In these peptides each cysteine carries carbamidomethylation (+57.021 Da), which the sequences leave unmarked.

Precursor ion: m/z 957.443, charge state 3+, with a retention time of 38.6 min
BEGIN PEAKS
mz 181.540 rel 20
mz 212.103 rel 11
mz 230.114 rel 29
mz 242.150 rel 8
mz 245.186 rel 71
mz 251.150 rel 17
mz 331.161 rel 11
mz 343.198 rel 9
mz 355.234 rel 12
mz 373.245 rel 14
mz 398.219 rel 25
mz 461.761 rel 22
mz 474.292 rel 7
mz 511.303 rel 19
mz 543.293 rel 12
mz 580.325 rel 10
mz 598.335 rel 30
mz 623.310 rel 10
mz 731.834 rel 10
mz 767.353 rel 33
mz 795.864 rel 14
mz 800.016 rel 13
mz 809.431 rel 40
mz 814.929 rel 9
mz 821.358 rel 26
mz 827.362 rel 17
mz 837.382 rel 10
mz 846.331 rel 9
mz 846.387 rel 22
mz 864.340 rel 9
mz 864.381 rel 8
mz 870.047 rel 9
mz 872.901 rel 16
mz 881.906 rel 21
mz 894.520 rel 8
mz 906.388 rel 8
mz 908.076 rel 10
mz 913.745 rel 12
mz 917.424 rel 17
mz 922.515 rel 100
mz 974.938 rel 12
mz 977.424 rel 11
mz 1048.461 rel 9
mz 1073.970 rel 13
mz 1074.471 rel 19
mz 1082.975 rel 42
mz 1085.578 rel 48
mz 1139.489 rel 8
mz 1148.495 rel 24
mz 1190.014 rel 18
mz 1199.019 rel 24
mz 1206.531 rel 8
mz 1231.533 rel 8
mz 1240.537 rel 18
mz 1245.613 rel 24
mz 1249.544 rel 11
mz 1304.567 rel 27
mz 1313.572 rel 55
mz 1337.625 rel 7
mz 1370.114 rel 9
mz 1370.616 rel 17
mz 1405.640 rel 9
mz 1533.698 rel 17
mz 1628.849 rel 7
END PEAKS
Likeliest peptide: IHFISPNIYCCGAGTAADTDMTTQLI (confidence 0.99)
Modified residues: only the fixed ones
Formula: C123H192N32O41S3
Theoretical neutral mass: 2869.3085 Da
Intensity explained: 84%
Bond coverage: 22 of 25
Precursor neutral mass: 2869.307 Da
Stretches of unproven order: I1-H2, P6-N7, T19-D20
Fragment assignments: 922.515 is b8, 245.186 is y2, 1313.572 is b24++, 1085.578 is b9, 1082.975 is b20++, 809.431 is b7, 767.353 is b13++, 598.335 is b5, 230.114 is int(TQ), 1304.567 is b24-H2O++, 398.219 is b3, 1245.613 is b10, 1199.019 is b22++, 1148.495 is b21++, 846.387 is b15++, 461.761 is b8++, 881.906 is b16++, 1074.471 is b20-NH3++, 511.303 is b4, 1190.014 is b22-H2O++, 1240.537 is b23-H2O++, 1533.698 is b13, 1370.616 is y25-NH3++, 251.150 is b2, 917.424 is b17++, 872.901 is b16-H2O++, 795.864 is b14++, 373.245 is y3, 1073.970 is b20-H2O++, 355.234 is y3-H2O, 543.293 is b9++, 974.938 is b18++, 1249.544 is b23++, 212.103 is int(PN), 331.161 is int(TTQ), 837.382 is b15-H2O++, 623.310 is b10++, 731.834 is b12++, 580.325 is b5-H2O, 1405.640 is b11, 1370.114 is b25++, 343.198 is int(TQL), 894.520 is a8, 242.150 is int(QL), 1139.489 is b21-H2O++, 474.292 is y4, 1337.625 is y13

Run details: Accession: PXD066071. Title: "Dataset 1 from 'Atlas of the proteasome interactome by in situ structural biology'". Organism of origin: Homo sapiens. Sample details: treatment: in situ SDA crosslinking with UV; fraction: SEC fraction 5. Digest: trypsin. Spectra were acquired on Orbitrap Eclipse.